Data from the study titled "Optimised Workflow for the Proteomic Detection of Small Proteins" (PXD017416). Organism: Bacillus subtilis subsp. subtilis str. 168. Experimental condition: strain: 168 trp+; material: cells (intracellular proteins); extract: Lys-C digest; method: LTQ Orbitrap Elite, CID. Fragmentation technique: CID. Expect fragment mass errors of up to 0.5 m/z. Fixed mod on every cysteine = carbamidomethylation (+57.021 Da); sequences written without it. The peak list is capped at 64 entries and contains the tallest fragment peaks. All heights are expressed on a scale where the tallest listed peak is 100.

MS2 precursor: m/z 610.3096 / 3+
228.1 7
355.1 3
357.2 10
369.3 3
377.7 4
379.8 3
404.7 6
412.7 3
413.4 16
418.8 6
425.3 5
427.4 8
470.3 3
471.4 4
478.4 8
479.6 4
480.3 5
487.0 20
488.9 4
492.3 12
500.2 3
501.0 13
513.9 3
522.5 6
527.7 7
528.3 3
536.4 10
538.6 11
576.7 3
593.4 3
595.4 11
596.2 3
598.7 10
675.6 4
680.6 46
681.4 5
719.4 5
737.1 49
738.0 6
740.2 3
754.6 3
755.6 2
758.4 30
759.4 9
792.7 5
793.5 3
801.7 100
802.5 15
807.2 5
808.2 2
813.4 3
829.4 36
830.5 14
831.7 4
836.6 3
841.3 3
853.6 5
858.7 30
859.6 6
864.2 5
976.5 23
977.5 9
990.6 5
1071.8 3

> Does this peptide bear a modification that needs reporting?
No modification to report.

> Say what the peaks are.
480.3 y4
595.4 y5 +D
758.4 y6 +Y
829.4 y7 +A
976.5 y8 +F
488.9 y8^2
538.6 y9^2 +V
680.6 y11^2 +QR
737.1 y12^2 +I
801.7 y13^2 +E
858.7 y14^2 +N
357.2 b3 +LNE
470.3 b4 +I
754.6 b6 +QR
377.7 b6^2
853.6 b7 +V
427.4 b7^2
501.0 b8^2 +F
1071.8 b9 +A
536.4 b9^2
596.2 y5 iso1
759.4 y6 iso1
830.5 y7 iso1
977.5 y8 iso1

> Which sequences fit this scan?
  LNEIQRVFAYDFEGK (confidence 99%)

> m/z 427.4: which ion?
That peak, m/z 427.4, is b7^2: the first 7 residues (LNEIQRV), charge 2+.

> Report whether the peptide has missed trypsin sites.
Yes: after R6 (1 in all).

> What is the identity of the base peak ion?
m/z 801.7 is due to y13^2, that is, the last 13 residues (EIQRVFAYDFEGK), charge 2+.

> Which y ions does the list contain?
y4, y5, y6, y7, y8, y9, y11, y12, y13 and y14.